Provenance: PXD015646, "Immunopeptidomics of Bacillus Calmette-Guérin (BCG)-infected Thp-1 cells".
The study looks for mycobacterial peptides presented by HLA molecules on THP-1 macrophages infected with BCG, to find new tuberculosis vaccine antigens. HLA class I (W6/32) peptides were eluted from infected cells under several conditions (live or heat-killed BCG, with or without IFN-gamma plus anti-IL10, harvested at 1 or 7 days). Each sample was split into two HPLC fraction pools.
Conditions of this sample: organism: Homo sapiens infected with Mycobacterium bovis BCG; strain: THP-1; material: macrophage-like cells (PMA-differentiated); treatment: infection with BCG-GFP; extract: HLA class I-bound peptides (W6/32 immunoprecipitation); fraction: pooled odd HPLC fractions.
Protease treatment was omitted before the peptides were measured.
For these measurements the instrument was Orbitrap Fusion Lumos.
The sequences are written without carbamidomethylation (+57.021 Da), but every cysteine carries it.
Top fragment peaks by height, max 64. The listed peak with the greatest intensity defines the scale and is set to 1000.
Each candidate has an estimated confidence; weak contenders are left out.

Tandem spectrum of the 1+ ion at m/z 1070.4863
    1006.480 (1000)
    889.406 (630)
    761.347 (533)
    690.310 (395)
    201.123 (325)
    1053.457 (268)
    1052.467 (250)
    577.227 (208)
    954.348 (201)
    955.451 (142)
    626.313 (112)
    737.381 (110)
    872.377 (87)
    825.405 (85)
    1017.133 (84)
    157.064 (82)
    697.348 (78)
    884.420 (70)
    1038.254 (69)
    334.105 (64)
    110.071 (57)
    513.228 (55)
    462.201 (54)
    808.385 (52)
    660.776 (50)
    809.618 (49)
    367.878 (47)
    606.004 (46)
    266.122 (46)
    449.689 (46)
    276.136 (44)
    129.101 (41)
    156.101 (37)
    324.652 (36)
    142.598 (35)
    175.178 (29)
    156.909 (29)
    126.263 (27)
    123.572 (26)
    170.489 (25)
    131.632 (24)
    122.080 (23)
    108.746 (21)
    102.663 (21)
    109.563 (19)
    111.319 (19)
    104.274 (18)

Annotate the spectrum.
737.381 -> y(6), 884.420 -> y(7) +M(ox), 955.451 -> y(8) +A, 334.105 -> b(3) +DAM(ox), 462.201 -> b(4) +K, 577.227 -> b(5) +D, 690.310 -> b(6) +L, 761.347 -> b(7) +A, 889.406 -> b(8) +Q, 513.228 -> b(5)-CH4SO, 626.313 -> b(6)-CH4SO, 697.348 -> b(7)-CH4SO, 825.405 -> b(8)-CH4SO, 872.377 -> b(8)-NH3, 1006.480 -> p-CH4SO, 1052.467 -> p-H2O, 1053.457 -> p-NH3, 276.136 -> int. M(ox)K

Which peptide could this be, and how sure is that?
DAM(ox)KDLAQY - almost certain, 99%

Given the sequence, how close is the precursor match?
Against the calculated m/z of 1070.4823, the error is +3.7 ppm.